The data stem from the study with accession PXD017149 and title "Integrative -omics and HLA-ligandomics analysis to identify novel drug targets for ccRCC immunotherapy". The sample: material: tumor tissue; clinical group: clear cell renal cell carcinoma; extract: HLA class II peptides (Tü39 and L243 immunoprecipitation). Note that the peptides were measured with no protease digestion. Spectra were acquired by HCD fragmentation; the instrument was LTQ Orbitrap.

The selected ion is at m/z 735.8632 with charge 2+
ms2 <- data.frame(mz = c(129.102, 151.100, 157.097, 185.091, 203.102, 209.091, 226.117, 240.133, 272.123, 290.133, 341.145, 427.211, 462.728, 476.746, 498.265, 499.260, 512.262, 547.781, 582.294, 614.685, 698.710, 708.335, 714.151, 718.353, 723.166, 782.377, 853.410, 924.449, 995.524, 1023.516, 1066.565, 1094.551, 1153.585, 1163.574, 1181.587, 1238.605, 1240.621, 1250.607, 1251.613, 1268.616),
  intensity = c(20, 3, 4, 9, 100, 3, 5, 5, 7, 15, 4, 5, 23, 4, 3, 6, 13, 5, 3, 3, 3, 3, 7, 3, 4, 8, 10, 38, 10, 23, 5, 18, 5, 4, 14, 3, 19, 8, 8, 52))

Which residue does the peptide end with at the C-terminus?
That is serine (S).

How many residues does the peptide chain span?
16 residues.

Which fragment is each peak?
203.102 -> y2; 290.133 -> y3; 499.260 -> b5; 782.377 -> b8; 853.410 -> b9; 427.211 -> b9^2; 924.449 -> b10; 462.728 -> b10^2; 1023.516 -> b11; 512.262 -> b11^2; 1094.551 -> b12; 547.781 -> b12^2; 1181.587 -> b13; 1268.616 -> b14; 185.091 -> y2-18; 272.123 -> y3-18; 1163.574 -> b13-18; 582.294 -> b13-18^2; 1250.607 -> b14-18; 995.524 -> a11; 1066.565 -> a12; 1153.585 -> a13; 1240.621 -> a14; 1251.613 -> b14-18+i

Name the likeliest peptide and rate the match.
{"AAAERPGEAAVASSPS": 0.99}

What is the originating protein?
Myristoylated alanine-rich C-kinase substrate (MARCKS, P29966), residues 14 to 29.

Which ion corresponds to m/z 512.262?
That's b11^2 at m/z 512.262, in other words the first 11 residues (AAAERPGEAAV), charge 2+.

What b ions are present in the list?
b5, b8, b9, b10, b11, b12, b13 and b14.